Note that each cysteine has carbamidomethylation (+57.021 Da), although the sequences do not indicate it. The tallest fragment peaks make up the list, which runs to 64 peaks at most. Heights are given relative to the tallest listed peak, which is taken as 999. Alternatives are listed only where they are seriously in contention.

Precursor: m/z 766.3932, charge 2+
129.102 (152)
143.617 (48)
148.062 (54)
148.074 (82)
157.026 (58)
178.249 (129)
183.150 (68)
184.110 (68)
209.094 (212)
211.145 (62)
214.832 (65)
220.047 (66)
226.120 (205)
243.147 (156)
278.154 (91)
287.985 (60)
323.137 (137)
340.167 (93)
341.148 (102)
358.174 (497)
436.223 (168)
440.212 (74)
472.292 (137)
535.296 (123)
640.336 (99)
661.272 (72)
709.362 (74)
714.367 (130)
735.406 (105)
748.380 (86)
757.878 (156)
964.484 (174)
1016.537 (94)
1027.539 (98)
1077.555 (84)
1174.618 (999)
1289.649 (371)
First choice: NKDPLNDTVVSAMK (prob. 0.99)
Mods: none; Calculated monoisotopic mass: 1530.7712 Da; Error: +0.4 ppm; Bonds covered: 9 of 13; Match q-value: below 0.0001; Protein: Myosin-4 (unc-54, P02566); Protein positions: 597-610; Observed mass: 1530.772 Da
Identified fragments: 129.102: y_1-H2O | 183.150: internal PL-CO | 211.145: internal PL | 226.120: b_2-NH3 | 243.147: b_2 | 278.154: y_2 | 340.167: b_3-H2O | 341.148: b_3-NH3 | 358.174: b_3 | 436.223: y_4 | 535.296: y_5 | 640.336: internal PLNDTV | 709.362: y_13++ | 735.406: y_7 | 757.878: parent-NH3++ | 964.484: y_9 | 1077.555: y_10 | 1174.618: y_11 | 1289.649: y_12

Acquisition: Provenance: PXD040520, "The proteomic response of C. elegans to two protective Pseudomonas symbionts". The sample was taken from Caenorhabditis elegans. Sample conditions: material: whole body; genotype: wild type; treatment: Pseudomonas lurida MYb11; time: 12 h post L4 (young adult); medium: peptone-free medium plates. Enzymatic digestion was performed using trypsin. Instrument = Orbitrap Fusion Lumos; fragmentation = HCD.